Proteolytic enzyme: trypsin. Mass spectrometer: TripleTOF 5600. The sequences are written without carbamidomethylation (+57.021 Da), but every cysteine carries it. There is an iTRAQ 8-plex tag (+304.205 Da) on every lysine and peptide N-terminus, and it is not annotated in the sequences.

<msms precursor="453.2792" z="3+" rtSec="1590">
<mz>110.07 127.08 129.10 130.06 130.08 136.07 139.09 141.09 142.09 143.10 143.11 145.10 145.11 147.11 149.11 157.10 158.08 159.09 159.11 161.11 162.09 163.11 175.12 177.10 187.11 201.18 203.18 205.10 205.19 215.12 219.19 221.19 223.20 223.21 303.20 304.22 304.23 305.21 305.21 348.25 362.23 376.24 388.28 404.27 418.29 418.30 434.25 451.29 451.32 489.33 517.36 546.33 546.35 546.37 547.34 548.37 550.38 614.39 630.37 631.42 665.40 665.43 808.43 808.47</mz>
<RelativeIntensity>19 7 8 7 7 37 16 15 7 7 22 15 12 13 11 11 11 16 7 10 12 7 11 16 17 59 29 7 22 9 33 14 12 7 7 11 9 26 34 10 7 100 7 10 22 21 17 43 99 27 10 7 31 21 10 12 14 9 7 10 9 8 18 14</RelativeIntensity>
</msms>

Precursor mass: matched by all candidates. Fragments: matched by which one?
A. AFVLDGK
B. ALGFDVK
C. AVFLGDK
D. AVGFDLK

B - ALGFDVK.

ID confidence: high, 99%
Interpreted peaks: 305.21 = cleaved tag, 348.25 = a1, 376.24 = b1, 451.32 = y1, 489.33 = b2, 546.35 = b3, 550.38 = y2, 665.40 = y3, 808.43 = b5